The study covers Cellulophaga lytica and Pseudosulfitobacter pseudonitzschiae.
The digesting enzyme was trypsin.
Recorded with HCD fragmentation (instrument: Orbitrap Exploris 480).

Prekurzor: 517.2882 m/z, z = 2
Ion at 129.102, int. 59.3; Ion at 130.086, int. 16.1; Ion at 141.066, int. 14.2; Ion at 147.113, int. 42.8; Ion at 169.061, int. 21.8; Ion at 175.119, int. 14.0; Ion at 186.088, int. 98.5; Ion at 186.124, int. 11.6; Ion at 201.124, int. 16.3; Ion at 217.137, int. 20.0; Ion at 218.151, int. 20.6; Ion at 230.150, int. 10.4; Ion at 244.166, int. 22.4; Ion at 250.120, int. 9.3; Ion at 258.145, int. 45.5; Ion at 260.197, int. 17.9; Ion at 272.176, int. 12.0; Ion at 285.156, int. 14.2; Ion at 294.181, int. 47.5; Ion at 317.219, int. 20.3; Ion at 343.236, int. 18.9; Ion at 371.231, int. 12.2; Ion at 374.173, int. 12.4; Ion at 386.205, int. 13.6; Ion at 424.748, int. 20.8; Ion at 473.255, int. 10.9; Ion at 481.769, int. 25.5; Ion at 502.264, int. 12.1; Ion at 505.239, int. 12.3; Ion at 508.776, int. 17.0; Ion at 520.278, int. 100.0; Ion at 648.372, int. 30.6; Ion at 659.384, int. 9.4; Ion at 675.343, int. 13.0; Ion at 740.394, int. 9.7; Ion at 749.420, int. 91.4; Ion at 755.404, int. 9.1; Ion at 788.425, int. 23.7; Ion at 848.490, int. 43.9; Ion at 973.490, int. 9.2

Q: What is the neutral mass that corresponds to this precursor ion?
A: (m/z − 1.00728) × 2 = 1032.562 Da.

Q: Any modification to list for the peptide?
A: Negative.

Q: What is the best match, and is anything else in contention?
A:
1. ANVTKPEFK, 99%

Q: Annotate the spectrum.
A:
m/z 520.278: y4
m/z 186.088: b2
m/z 749.420: y6
m/z 129.102: y1-H2O
m/z 294.181: y2
m/z 848.490: y7
m/z 147.113: y1
m/z 648.372: y5
m/z 481.769: y8++
m/z 169.061: b2-NH3
m/z 424.748: y7++
m/z 508.776: p-NH3++
m/z 201.124: int VT
m/z 130.086: y1-NH3
m/z 285.156: b3
m/z 386.205: b4
m/z 374.173: int PEF
m/z 502.264: y4-H2O
m/z 473.255: y8-NH3++
m/z 230.150: int TK
m/z 740.394: b7

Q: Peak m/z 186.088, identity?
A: The peak at m/z 186.088 belongs to b2, i.e. the first 2 residues (AN), charge 1+.

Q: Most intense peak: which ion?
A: Assignment for m/z 520.278: y4, i.e. the last 4 residues (PEFK), charge 1+.

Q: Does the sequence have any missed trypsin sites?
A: None.